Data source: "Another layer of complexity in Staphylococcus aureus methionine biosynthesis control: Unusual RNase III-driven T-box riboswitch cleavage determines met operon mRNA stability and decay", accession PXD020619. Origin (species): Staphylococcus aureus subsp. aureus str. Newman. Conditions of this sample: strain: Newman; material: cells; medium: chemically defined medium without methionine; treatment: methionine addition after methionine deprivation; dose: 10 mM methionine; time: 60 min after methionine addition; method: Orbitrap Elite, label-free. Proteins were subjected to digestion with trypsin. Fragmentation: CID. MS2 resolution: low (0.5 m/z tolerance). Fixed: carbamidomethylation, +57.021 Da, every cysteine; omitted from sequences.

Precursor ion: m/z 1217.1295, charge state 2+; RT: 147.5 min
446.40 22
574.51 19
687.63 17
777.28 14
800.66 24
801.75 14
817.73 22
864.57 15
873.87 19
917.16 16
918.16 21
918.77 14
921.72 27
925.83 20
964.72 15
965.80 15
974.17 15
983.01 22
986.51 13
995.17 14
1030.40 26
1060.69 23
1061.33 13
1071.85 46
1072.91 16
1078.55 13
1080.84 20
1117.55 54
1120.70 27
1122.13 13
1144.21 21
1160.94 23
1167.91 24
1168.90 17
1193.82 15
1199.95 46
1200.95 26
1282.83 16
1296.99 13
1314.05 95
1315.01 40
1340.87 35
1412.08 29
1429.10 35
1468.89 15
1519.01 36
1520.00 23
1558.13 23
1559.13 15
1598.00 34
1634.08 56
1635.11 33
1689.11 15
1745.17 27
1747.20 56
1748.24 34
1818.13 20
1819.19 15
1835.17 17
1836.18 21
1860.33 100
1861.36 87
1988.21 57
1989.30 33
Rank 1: LSLGVENYEDIERDIIQALDK
Probability: 0.99
Modified residues: none | Formula: C106H173N27O38 | Calculated monoisotopic mass: 2432.2435 Da | Matched intensity: 66% | Bonds covered: 13 of 20 | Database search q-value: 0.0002 | Organism: Staphylococcus aureus
Assigned peaks: 446.40: y4; 574.51: y5; 687.63: y6; 800.66: y7; 801.75: y7+i; 817.73: b14^2; 918.16: y15^2; 1030.40: b18^2; 1071.85: y9; 1072.91: y9+i; 1117.55: y19^2; 1120.70: b10; 1160.94: y20^2; 1296.99: y11-NH3; 1314.05: y11; 1315.01: y11+i; 1412.08: y12-NH3; 1429.10: y12; 1519.01: b13; 1520.00: b13+i; 1558.13: y13; 1559.13: y13+i; 1634.08: b14; 1635.11: b14+i; 1747.20: b15; 1748.24: b15+i; 1818.13: y15-NH3; 1819.19: y15-NH3+i; 1835.17: y15; 1836.18: y15+i; 1860.33: b16; 1861.36: b16+i; 1988.21: b17; 1989.30: b17+i